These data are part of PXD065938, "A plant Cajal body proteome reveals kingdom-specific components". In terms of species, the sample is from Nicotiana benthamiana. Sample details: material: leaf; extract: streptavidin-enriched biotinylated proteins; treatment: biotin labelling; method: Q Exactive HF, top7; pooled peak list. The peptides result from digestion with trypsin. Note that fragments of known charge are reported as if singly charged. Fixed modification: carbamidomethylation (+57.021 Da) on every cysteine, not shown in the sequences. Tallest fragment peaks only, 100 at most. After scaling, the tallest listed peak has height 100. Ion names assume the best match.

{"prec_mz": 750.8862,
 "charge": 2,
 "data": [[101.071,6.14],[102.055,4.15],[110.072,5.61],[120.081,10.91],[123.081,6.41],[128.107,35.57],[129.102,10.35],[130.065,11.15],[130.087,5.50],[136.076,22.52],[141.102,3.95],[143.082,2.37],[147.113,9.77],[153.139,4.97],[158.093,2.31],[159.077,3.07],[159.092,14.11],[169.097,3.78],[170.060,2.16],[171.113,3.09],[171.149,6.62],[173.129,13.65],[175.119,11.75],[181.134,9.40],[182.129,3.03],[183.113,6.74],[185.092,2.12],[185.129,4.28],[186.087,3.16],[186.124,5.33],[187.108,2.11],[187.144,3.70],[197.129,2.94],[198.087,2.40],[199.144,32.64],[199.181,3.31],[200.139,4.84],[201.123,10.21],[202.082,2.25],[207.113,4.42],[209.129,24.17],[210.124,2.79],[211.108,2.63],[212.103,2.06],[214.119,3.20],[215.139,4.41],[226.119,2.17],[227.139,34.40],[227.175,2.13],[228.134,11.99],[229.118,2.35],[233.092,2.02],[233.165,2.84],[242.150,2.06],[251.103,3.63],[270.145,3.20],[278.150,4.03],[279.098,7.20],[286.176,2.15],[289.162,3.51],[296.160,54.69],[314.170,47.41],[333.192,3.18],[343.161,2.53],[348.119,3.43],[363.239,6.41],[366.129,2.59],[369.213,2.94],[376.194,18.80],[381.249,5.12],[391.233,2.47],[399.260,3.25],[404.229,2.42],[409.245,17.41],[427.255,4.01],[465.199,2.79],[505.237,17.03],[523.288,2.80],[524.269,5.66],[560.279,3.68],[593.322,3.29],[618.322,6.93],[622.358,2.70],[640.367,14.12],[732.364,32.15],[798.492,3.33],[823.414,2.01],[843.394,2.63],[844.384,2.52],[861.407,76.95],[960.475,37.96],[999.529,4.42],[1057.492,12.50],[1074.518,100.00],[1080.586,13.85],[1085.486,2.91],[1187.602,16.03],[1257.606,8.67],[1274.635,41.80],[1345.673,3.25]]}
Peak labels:
* 102.055 = immonium E
* 128.107 = a1
* 158.093 = y1-NH3
* 159.077 = int. AS
* 173.129 = int. SI-CO
* 175.119 = y1
* 183.113 = int. SI-H2O
* 186.124 = int. NV-CO
* 199.144 = a2
* 200.139 = int. IN-CO
* 201.123 = int. SI
* 202.082 = int. SN
* 209.129 = b2-H2O
* 211.108 = int. VE-H2O
* 214.119 = int. NV
* 227.139 = b2
* 228.134 = int. IN
* 229.118 = int. VE
* 286.176 = a3
* 289.162 = y2
* 296.160 = b3-H2O
* 314.170 = b3
* 343.161 = int. NVE
* 376.194 = y3
* 399.260 = a4
* 409.245 = b4-H2O
* 427.255 = b4
* 505.237 = y4
* 523.288 = b5-H2O
* 524.269 = b5-NH3
* 618.322 = y5
* 622.358 = b6-H2O
* 640.367 = b6
* 732.364 = y6
* 843.394 = y7-H2O
* 844.384 = y7-NH3
* 861.407 = y7
* 960.475 = y8
* 1057.492 = y9-NH3
* 1074.518 = y9
* 1187.602 = y10
* 1257.606 = y11-NH3
* 1274.635 = y11
* 1345.673 = y12
Leading candidate: [Acetyl]-LASINVENIESNR (confidence 80%)
Measured neutral mass: 1499.758 Da